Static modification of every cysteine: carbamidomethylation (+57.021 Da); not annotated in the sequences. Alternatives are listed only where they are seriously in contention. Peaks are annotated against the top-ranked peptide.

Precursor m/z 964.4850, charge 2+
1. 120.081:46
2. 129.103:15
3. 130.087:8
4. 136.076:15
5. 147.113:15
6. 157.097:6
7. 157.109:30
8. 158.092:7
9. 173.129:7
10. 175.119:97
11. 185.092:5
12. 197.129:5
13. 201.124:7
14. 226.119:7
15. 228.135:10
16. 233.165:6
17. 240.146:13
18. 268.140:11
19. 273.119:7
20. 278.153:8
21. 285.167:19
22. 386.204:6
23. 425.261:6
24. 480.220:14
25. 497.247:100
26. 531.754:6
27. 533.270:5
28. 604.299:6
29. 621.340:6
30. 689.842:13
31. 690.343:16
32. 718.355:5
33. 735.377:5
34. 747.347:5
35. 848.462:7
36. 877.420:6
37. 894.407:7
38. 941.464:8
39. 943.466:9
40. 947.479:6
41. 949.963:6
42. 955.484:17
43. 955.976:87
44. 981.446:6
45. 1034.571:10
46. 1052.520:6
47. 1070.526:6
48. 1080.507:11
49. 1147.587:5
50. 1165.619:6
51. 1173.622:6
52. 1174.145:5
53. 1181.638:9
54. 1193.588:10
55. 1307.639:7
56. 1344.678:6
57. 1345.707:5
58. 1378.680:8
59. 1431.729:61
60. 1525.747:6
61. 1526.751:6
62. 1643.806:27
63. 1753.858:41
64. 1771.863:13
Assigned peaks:
175.119: y1 +R
621.340: y5
735.377: y6 +N
848.462: y7 +L
1034.571: y9 +SV
1181.638: y10 +F
1344.678: y11 +Y
1431.729: y12 +S
1643.806: y14 +PD
1771.863: y15 +Q
285.167: b2 +RQ
497.247: b4 +PD
747.347: b6 +SY
894.407: b7 +F
981.446: b8 +S
1080.507: b9 +V
1193.588: b10 +L
1307.639: b11 +N
1378.680: b12 +A
689.842: b12^2
1525.747: b13 +F
1753.858: b15 +ID
877.420: b15^2
157.109: y1-18
158.092: y1-17
273.119: y2-17
386.204: y3-17
533.270: y4-17
718.355: y6-17
268.140: b2-17
480.220: b4-17
531.754: b9-18^2
1052.520: a9
955.484: p-18^2
955.976: p-17^2
226.119: internal QP
228.135: internal LN
120.081: imm. F
136.076: imm. Y
690.343: b12^2 isotope
1526.751: b13 isotope
Best hit: RQPDSYFSVLNAFIDR, 99%
Modified residues: none; Monoisotopic mass: 1926.9588 Da; Mass error: -1.7 ppm; Protein: Cysteine protease ATG4B (ATG4B, Q9Y4P1); Species: Homo sapiens; Order taken from the database: P3-D4, I14-D15

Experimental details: Source species: Homo sapiens. The sample: run type: fraction series; strain: HEK293; material: cells; dose: 250 µg peptide; fraction: 04. The digest was prepared with trypsin. Dissociation method: HCD.